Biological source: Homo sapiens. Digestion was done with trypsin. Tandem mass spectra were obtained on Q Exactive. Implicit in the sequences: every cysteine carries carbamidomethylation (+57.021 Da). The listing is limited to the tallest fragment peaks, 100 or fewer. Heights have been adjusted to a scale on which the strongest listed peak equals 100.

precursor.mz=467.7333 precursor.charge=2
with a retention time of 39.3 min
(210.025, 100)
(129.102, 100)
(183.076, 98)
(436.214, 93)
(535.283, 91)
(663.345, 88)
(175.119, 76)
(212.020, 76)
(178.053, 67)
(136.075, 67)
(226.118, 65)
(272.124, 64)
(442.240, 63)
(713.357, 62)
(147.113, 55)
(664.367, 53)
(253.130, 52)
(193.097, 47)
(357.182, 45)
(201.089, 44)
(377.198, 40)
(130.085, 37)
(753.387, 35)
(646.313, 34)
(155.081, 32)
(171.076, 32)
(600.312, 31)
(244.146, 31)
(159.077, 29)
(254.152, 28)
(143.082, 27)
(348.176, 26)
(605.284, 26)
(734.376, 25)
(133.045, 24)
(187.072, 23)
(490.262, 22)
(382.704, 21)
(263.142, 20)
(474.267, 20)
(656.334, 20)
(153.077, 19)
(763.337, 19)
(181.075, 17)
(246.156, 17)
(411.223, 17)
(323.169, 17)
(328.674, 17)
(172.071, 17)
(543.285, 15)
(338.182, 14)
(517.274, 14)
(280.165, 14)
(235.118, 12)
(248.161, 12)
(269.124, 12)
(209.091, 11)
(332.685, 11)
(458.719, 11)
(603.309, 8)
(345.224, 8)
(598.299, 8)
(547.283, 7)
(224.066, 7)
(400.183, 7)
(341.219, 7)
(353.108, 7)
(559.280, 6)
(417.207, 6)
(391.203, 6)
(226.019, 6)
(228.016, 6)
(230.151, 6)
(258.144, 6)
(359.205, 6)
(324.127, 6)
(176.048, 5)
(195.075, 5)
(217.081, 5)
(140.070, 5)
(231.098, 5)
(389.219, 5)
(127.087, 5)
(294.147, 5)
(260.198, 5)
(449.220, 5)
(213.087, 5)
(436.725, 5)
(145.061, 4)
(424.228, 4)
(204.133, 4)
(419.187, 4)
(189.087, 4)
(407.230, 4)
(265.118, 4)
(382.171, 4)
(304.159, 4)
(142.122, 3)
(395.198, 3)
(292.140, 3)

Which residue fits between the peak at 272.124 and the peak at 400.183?
It works out to 128.059, which fits glutamine (Q) (residue mass 128.059).

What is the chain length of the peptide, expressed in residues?
Length: 9 residues.

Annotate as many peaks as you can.
b2-H2O 183.076
y4 436.214
y5 535.283
y6 663.345
y1 175.119
b3 272.124
b2 201.089
y6-NH3 646.313
y7 734.376
y6-H2O(2+) 323.169
y5-H2O 517.274
b4 400.183
y4-NH3 419.187
b4-H2O 382.171

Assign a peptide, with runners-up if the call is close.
{"[Acetyl]-SAAQVSSSR": "very strong"}

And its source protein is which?
Probable E3 ubiquitin-protein ligase IRF2BPL (IRF2BPL, Q9H1B7), residues 2 to 10.

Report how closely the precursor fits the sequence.
The calculated m/z is 467.7331, so the error is +0.5 ppm.

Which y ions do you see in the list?
y1, y4, y5, y6 and y7.

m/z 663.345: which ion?
The peak at m/z 663.345 is assigned to y6, which represents the last 6 residues (QVSSSR), charge 1+.